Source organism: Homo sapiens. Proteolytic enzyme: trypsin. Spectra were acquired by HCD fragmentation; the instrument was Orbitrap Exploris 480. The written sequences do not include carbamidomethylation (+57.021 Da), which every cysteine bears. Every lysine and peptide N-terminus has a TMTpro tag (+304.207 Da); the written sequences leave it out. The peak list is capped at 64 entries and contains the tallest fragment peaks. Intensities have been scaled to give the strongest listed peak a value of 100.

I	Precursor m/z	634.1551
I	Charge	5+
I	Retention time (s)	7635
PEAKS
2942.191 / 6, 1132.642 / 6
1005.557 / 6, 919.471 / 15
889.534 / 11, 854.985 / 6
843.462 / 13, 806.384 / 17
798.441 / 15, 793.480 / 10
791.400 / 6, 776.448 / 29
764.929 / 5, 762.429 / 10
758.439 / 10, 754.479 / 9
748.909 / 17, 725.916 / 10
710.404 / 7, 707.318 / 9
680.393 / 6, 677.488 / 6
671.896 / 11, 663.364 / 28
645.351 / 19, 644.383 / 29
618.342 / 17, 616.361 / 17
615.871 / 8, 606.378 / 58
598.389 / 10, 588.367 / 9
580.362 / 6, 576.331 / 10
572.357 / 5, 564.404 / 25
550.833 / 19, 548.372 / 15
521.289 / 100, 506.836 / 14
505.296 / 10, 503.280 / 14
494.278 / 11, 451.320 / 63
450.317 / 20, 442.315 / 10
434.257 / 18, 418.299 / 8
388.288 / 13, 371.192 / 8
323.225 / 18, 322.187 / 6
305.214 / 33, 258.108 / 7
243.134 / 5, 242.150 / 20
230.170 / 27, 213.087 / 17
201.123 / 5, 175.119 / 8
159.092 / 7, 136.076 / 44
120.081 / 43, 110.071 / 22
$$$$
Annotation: 451.320 [y1 +K]; 442.315 [y2++ +K]; 506.836 [y3++ +E]; 572.357 [y4++ +M]; 615.871 [y5++ +S]; 644.383 [y6++ +G]; 725.916 [y7++ +Y]; 434.257 [b1 +E]; 505.296 [b2 +A]; 576.331 [b3 +A]; 663.364 [b4 +S]; 776.448 [b5 +I]; 889.534 [b6 +L]; 645.351 [b4-H2O]; 758.439 [b5-H2O]; 371.192 [internal LQE]; 136.076 [imm. Y]; 305.214 [intact tag]
Peptide: EAASILQELQVETYGSMEKK [confident]
Mass error: -0.7 ppm | Intensity explained: 34% | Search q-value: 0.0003 | Source protein: 26S proteasome non-ATPase regulatory subunit 12 (PSMD12, O00232) | Species: Homo sapiens | Precursor neutral mass: 3165.739 Da